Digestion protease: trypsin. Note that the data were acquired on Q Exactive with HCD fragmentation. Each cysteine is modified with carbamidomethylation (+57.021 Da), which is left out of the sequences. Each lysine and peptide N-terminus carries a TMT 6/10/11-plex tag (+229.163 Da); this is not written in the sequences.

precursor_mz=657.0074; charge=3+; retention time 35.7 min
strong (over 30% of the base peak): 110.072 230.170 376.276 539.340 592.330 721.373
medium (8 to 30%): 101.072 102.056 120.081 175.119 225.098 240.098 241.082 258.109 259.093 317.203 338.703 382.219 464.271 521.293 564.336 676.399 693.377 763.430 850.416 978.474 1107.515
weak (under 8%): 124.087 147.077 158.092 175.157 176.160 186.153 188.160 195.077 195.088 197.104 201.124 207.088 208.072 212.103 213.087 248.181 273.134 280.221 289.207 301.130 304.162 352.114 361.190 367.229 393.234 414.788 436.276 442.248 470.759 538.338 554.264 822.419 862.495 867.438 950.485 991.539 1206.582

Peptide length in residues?
A total of 13 residues.

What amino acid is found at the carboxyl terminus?
K (lysine).

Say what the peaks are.
101.07,imm Q
102.06,imm E
110.07,imm H
120.08,imm F
197.10,int. SH-CO
207.09,int. SH-H2O
225.10,int. SH
230.17,whole tag
240.10,int. EQ-H2O
241.08,int. EE-H2O
258.11,int. EQ
259.09,int. EE
273.13,int. HY-CO
289.21,a1
301.13,int. HY
317.20,b1
338.70,y3++
376.28,y1
382.22,y4++
436.28,a2
464.27,b2
521.29,b3
539.34,y2
564.34,a4
592.33,b4
676.40,y3
693.38,a5
721.37,b5
763.43,y4
822.42,a6
850.42,b6
862.50,y5
950.49,a7
978.47,b7
991.54,y6
1107.52,b8
1206.58,b9

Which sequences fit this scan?
* SFGAEEQEVSHYK (99%)

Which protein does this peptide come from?
Antigen peptide transporter 2 (Tap2, P36371), residues 343 to 355.

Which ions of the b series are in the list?
b1, b2, b3, b4, b5, b6, b7, b8 and b9.

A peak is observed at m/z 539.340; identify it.
m/z 539.340, ion y2, the last 2 residues (YK), charge 1+.